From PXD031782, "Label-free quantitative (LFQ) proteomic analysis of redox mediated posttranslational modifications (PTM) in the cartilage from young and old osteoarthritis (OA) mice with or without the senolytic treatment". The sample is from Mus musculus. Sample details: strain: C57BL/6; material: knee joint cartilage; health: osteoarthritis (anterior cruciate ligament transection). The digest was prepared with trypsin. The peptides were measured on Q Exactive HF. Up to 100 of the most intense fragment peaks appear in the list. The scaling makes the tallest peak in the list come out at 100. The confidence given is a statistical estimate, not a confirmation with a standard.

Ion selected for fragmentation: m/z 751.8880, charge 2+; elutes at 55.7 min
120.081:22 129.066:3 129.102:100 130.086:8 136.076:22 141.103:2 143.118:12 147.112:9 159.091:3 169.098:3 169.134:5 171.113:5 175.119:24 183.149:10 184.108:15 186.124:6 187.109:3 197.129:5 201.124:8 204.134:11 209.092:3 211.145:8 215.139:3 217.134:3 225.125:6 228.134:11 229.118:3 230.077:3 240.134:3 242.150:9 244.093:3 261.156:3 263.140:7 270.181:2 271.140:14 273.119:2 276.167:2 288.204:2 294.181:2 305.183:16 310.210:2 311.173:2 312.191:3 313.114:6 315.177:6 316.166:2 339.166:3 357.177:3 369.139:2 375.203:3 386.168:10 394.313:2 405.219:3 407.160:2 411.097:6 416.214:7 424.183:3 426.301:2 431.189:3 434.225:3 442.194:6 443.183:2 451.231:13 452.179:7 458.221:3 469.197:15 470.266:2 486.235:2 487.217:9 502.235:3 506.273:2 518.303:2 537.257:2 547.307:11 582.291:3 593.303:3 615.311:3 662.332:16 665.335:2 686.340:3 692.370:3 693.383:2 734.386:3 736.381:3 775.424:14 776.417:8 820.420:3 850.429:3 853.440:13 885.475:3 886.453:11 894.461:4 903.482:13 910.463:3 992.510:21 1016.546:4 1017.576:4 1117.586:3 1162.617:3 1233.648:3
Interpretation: [Carbamidomethyl]-VNDTIQIDLETGK (prob. 0.75)
Precursor neutral mass: 1501.761 Da
Interpreted peaks: 129.102 is a1, 130.086 is y1-NH3, 147.112 is y1, 186.124 is y2-H2O, 187.109 is y2-NH3, 197.129 is internal TI-H2O, 201.124 is internal ID-CO, 204.134 is y2, 215.139 is internal TI, 229.118 is internal ID, 230.077 is internal ND, 242.150 is internal IQ, 271.140 is b2, 305.183 is y3, 357.177 is internal QID, 369.139 is b3-NH3, 386.168 is b3, 416.214 is y4-H2O, 434.225 is y4, 469.197 is b4-H2O, 487.217 is b4, 547.307 is y5, 582.291 is b5-H2O, 662.332 is y6, 665.335 is y12-NH3²⁺, 775.424 is y7, 885.475 is y8-H2O, 886.453 is y8-NH3, 903.482 is y8, 1016.546 is y9